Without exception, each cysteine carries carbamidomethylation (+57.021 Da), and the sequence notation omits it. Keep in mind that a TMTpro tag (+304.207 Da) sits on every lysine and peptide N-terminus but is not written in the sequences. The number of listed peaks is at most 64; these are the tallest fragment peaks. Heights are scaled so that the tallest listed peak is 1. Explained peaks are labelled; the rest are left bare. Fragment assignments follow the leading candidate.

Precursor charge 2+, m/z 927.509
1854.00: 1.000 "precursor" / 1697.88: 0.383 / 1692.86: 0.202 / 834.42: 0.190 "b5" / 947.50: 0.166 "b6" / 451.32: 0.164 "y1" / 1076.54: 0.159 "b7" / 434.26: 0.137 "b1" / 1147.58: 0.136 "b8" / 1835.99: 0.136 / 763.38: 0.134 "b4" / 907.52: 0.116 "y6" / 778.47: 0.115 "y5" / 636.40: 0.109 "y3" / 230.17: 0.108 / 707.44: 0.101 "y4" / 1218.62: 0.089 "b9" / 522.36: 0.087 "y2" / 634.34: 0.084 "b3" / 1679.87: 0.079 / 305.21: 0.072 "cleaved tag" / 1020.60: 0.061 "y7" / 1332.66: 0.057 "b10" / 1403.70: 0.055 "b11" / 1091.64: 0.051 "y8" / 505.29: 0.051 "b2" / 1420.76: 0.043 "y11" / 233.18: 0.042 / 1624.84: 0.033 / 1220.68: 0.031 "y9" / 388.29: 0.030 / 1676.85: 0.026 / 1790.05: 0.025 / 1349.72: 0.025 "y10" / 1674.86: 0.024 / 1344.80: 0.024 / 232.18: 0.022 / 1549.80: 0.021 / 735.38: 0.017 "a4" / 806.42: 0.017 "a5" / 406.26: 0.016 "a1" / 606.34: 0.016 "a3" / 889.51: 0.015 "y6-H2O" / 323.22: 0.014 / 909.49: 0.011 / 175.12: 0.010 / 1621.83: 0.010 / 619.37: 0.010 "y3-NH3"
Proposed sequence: EAEEAIEAANAK (99%)
Monoisotopic mass: 1853.0028 Da
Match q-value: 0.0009
Protein: Myosin heavy chain, cardiac muscle isoform isoform X3 (LOC103050634, A0A9F2QWV4)
Location: 1489-1500
Species: Python bivittatus
Measured neutral mass: 1853.003 Da
Specificity: one end was not made by the enzyme

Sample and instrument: Sample origin: Python bivittatus. The sample: material: heart ventricle tissue; mixed: pooled feeding timepoints (TMT multiplex). The proteins were cleaved with trypsin. Source instrument: Q Exactive HF-X. Processing: isotope clusters collapsed and converted to charge 1; other peaks left as measured.